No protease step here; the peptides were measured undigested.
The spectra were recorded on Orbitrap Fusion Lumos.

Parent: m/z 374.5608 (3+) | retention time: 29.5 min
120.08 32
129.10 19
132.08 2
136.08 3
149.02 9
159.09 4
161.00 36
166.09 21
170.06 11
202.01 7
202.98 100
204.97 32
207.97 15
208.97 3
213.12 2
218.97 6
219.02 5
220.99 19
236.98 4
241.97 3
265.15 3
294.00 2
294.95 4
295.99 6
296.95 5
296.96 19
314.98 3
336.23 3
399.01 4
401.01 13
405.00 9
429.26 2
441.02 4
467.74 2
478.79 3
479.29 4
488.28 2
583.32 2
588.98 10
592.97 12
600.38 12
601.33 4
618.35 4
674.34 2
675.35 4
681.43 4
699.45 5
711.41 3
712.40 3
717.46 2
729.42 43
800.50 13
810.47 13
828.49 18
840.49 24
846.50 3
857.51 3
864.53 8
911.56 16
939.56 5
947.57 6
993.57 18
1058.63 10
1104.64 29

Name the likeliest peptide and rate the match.
1. KETRLTKVF | 0.99

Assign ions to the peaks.
729.42 [b6]; 120.08 [imm F]; 840.49 [b7-NH3]; 166.09 [y1]; 993.57 [y8]; 864.53 [y7]; 939.56 [b8-NH3]; 711.41 [b6-H2O]; 265.15 [y2]; 712.40 [b6-NH3]; 857.51 [b7]; 478.79 [b8++]; 429.26 [b7++]; 488.28 [y8-H2O++]

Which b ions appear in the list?
b6, b7 and b8.

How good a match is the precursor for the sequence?
The theoretical m/z is 374.5608, which gives an error of +0.1 ppm.

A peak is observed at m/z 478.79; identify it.
m/z 478.79 represents b8++, namely the first 8 residues (KETRLTKV), charge 2+.